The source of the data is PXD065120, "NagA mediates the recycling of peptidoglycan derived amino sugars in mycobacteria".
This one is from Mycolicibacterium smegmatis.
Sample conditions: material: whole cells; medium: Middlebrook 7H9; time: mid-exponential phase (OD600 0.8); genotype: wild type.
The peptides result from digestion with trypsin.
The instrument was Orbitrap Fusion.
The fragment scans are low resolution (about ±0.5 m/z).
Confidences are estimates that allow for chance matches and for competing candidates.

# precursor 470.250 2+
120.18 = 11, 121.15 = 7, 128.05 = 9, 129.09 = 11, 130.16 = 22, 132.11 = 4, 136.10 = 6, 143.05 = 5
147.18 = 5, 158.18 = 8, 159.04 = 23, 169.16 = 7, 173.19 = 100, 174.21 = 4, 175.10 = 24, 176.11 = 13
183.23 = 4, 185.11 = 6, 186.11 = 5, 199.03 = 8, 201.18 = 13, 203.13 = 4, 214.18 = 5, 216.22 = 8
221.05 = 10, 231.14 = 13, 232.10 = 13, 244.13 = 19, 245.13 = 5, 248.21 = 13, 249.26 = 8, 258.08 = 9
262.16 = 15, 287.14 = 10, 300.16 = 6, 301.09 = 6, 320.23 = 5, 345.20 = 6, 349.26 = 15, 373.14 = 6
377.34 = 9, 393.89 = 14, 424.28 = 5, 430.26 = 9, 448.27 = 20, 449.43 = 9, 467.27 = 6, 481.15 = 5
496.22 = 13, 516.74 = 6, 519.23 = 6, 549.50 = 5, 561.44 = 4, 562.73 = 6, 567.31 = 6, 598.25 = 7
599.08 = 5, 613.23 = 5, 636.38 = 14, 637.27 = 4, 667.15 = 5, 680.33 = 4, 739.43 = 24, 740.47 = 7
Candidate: TVGWFTTK, very strong, 99%
Mods: none; Elemental formula: C45H66N10O12; Theoretical neutral mass: 938.4862 Da; Intensity explained: 42%; Backbone bonds with an ion: 6 of 7; Order not fixed by the main ion series: T1-V2
Peaks accounted for: a2 (173.19), y6 (739.43), imm. W (159.04), y1-NH3 (130.16), y3 (349.26), y4 (496.22), b2 (201.18), y2 (248.21), y2-NH3 (231.14), imm. F (120.18), y1-H2O (129.09), b3 (258.08), y6 13C (740.47), y1 (147.18), b2-H2O (183.23)